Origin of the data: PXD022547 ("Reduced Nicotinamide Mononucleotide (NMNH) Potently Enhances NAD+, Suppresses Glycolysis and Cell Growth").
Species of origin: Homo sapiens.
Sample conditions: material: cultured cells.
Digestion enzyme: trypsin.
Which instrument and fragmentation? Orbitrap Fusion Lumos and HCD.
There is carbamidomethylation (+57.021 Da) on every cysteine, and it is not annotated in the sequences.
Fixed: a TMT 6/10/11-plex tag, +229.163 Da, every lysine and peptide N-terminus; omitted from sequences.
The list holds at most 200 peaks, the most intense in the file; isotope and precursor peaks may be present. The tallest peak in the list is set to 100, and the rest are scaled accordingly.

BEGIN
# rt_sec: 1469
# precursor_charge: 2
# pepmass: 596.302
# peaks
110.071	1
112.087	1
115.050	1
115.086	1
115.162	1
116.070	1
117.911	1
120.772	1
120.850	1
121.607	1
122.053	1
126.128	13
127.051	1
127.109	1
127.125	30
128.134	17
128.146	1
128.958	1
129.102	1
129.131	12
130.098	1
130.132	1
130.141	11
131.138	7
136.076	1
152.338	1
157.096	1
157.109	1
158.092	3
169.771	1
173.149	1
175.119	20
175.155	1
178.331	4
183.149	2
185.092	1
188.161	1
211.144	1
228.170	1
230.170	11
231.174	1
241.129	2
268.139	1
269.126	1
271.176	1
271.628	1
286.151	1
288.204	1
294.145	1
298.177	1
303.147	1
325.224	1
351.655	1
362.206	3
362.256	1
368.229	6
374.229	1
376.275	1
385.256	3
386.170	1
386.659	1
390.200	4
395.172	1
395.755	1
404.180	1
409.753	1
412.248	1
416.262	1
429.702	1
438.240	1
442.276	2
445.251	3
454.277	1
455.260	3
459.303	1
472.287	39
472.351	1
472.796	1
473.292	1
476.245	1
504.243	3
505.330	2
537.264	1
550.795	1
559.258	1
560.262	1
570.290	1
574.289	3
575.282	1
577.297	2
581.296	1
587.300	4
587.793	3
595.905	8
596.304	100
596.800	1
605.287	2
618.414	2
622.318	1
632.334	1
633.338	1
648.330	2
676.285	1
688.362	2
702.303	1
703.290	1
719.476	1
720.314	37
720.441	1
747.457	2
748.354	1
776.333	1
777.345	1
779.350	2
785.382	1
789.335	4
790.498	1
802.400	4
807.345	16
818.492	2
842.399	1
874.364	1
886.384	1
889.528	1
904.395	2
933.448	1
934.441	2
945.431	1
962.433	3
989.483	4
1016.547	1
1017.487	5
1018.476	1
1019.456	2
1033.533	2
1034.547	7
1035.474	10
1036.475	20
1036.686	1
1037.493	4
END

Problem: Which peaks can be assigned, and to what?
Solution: 175.119 y_1; 288.204 y_2; 385.256 y_3; 472.287 y_4; 688.362 y_6; 802.400 y_7; 390.200 b_1; 504.243 b_2; 605.287 b_3; 720.314 b_4; 807.345 b_5; 904.395 b_6; 1017.487 b_7; 157.109 y_1-H2O; 158.092 y_1-NH3; 271.176 y_2-NH3; 368.229 y_3-NH3; 454.277 y_4-H2O; 455.260 y_4-NH3; 570.290 y_5-NH3; 785.382 y_7-NH3; 702.303 b_4-H2O; 703.290 b_4-NH3; 789.335 b_5-H2O; 886.384 b_6-H2O; 362.206 a_1; 476.245 a_2; 577.297 a_3; 779.350 a_5; 587.300 prec-H2O^2+; 587.793 prec-NH3^2+; 596.304 prec^2+; 157.096 SP-CO internal; 183.149 PL-CO internal; 185.092 SP internal; 211.144 PL internal; 298.177 SPL internal; 112.087 imm. R-NH3; 230.170 tag ion; 126.128 tag reporter; 127.125 tag reporter; 128.134 tag reporter; 129.131 tag reporter; 130.132 tag reporter; 130.141 tag reporter; 131.138 tag reporter; 231.174 tag ion isotope; 473.292 y_4 isotope; 596.800 prec^2+ isotope

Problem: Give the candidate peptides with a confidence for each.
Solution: CNTDSPLR (prob. 99%)

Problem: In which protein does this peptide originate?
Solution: Small ribosomal subunit protein uS2B (RPSA2, A0A8I5KQE6), residues 148 to 155 (other genes whose proteins hold it: 1).

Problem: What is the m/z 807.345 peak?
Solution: The peak at m/z 807.345 comes from b_5, that is, the first 5 residues (CNTDS), charge 1+.